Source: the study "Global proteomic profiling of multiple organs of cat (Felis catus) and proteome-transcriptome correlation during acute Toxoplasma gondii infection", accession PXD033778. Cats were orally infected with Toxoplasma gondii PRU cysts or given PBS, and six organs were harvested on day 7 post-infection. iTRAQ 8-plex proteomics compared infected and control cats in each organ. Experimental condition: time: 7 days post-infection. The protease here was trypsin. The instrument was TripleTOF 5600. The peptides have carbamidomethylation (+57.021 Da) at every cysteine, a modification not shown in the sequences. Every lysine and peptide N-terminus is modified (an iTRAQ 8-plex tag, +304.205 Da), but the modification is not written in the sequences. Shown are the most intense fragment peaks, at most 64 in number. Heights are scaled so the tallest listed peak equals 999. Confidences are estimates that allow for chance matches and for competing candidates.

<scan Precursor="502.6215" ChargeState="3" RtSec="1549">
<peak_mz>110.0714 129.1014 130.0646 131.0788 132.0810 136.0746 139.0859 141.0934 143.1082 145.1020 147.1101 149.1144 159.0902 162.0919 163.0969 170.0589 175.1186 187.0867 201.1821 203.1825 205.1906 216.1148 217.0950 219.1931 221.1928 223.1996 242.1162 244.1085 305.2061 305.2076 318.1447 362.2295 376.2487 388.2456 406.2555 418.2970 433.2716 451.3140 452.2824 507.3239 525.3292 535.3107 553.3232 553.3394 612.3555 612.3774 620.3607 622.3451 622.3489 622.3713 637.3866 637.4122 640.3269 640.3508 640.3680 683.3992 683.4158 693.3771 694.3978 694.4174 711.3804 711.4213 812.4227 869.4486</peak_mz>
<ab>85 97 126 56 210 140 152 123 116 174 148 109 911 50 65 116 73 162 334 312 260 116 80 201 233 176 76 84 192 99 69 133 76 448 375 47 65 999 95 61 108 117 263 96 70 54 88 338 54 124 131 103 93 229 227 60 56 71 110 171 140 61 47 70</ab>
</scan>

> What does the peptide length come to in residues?
It has 8 residues.

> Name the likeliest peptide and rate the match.
TFSATGWK, probability 0.99

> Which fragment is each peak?
| m/z | ion |
|---|---|
| 159.0902 | W immonium |
| 305.2076 | whole tag |
| 406.2555 | b1 |
| 451.3140 | y1 |
| 525.3292 | a2 |
| 535.3107 | b2-H2O |
| 553.3232 | b2 |
| 612.3555 | a3 |
| 620.3607 | y2-NH3 |
| 622.3489 | b3-H2O |
| 637.3866 | y2 |
| 640.3680 | b3 |
| 683.3992 | a4 |
| 693.3771 | b4-H2O |
| 694.4174 | y3 |
| 711.3804 | b4 |
| 812.4227 | b5 |
| 869.4486 | b6 |

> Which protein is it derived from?
Aminotransferase class I/classII large domain-containing protein (KYAT1, A0ABI8AII4), residues 283 to 290.